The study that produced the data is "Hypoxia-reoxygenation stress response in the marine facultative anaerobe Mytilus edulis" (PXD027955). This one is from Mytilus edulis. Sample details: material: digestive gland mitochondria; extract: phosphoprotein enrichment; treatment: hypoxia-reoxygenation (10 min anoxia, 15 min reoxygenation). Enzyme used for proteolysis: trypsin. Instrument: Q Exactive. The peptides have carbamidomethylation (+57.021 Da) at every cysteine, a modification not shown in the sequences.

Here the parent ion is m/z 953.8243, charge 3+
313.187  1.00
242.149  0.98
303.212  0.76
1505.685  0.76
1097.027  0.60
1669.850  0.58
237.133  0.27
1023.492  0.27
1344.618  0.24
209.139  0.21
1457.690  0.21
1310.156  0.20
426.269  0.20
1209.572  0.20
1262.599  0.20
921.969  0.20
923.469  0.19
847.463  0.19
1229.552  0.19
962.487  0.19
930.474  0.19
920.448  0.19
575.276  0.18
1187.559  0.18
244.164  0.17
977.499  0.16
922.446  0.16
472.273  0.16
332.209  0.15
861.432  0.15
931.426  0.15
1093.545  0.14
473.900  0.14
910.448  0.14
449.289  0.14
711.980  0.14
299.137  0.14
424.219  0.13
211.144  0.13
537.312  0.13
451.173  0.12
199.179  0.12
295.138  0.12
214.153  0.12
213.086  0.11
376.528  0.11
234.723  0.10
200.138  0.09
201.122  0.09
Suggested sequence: IQALQLFADQLIGGEHYDSGAITDKR (prob. 90%)
Chemical formula: C126H199N35O41
Theoretical neutral mass: 2858.4563 Da
Backbone bonds with an ion: 10 of 25
Taxon: Mytilus edulis
Neutral mass: 2858.451 Da
Residues the ladder does not order: I1-Q2, Q5-L6, A8-I12, G13-E15, H16-Y17, S19-D24, K25-R26
Interpreted peaks: 303.212 (y2), 847.463 (y8), 962.487 (y9), 1262.599 (y11), 1505.685 (y14), 1023.492 (y19(2+)), 1097.027 (y20(2+)), 242.149 (b2), 313.187 (b3), 426.269 (b4), 214.153 (a2)